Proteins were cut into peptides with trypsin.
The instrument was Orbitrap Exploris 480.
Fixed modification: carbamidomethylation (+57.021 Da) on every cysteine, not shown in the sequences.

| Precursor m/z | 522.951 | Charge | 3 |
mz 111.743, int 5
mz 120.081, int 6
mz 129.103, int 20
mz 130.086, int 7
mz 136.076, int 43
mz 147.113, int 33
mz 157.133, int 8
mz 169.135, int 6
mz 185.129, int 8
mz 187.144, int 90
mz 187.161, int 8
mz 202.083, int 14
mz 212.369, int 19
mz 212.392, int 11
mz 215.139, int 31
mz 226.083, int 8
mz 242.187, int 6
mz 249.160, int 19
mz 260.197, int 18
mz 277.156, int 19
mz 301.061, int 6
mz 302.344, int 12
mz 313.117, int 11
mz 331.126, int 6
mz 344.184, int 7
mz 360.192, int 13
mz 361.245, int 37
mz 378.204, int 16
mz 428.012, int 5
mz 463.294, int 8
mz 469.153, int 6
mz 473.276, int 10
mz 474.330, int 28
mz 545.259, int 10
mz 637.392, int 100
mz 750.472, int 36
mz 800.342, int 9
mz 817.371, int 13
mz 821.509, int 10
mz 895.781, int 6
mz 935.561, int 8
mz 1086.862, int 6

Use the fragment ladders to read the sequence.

Precursor (3+) at m/z 522.951: neutral mass 1565.831 Da.

y series, read from the C-terminus, starting from water plus a proton (19.018):
y1 147.113: +128.095 = K
y2 260.197: +113.084 = L/I
y3 361.245: +101.048 = T
y4 474.330: +113.085 = L/I
y5 637.392: +163.062 = Y
y6 750.472: +113.080 = L/I
y7 821.509: +71.037 = A
y8 935.561: +114.052 = N
The last y ion falls 631.28 short of MH+, which corresponds to a gap, left open

b ladder as read from the N-terminus, with a proton (1.007) as the base:
b2 215.139: +214.132 = a mass that would fit L/I + T
b3 344.184: +129.045 = E
b5 545.259: +201.075 = a mass that would fit N + S
b ion 817.371: +272.112 = a gap, left open

Between the cleavages of b 545.259 and y 935.561, by the precursor mass: 87.03 = S

Result: {214.132}E{201.075}SNALYLTLK, incomplete where a mass is shown. L stands for leucine or isoleucine, which have the same mass.

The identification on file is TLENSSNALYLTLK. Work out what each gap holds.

214.132: TL, 214.132 by calculation
201.075: NS, 201.075 by calculation
Whole peptide: calculated 1565.830 Da, measured 1565.831.

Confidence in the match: 99%
Fragment matches: 129.103: y1-H2O; 130.086: y1-NH3; 136.076: imm. Y; 147.113: y1; 157.133: AL-CO internal; 185.129: AL internal; 187.144: a2; 202.083: NS internal; 215.139: b2; 242.187: y2-H2O; 249.160: LY-CO internal; 260.197: y2; 277.156: LY internal; 313.117: ENS-H2O internal; 331.126: ENS internal; 344.184: b3; 360.192: YLT-H2O internal; 361.245: y3; 378.204: YLT internal; 474.330: y4; 545.259: b5; 637.392: y5; 750.472: y6; 800.342: b8-NH3; 817.371: b8; 821.509: y7; 935.561: y8